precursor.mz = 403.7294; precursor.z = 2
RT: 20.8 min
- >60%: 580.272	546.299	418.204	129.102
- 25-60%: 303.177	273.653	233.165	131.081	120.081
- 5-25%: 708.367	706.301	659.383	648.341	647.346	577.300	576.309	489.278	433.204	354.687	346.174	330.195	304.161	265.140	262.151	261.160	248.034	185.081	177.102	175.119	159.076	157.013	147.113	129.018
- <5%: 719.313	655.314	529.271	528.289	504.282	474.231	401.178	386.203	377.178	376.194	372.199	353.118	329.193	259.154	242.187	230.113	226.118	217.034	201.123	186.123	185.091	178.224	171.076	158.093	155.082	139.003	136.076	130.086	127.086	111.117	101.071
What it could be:
* FLKN(+0.98)AGR, probability 0.99
Modified residues: deamidation on N4 | Calculated monoisotopic mass: 805.4446 Da | Error: -0.5 ppm | Residues the ladder does not order: A5-G6
Fragment matches: {"imm. F": 120.081, "y1-NH3": 158.093, "y1": 175.119, "a2": 233.165, "int LK": 242.187, "b2": 261.160, "y5-NH3++": 265.140, "y5++": 273.653, "y3": 303.177, "y6++": 330.195, "y4-NH3": 401.178, "y4": 418.204, "b4": 504.282, "y5-NH3": 529.271, "y5": 546.299, "y6": 659.383}

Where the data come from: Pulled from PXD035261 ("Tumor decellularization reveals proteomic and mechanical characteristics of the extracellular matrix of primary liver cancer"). Sample: Homo sapiens. The proteins had been digested by trypsin. Mass spectrometer Orbitrap Fusion Lumos, fragmentation HCD.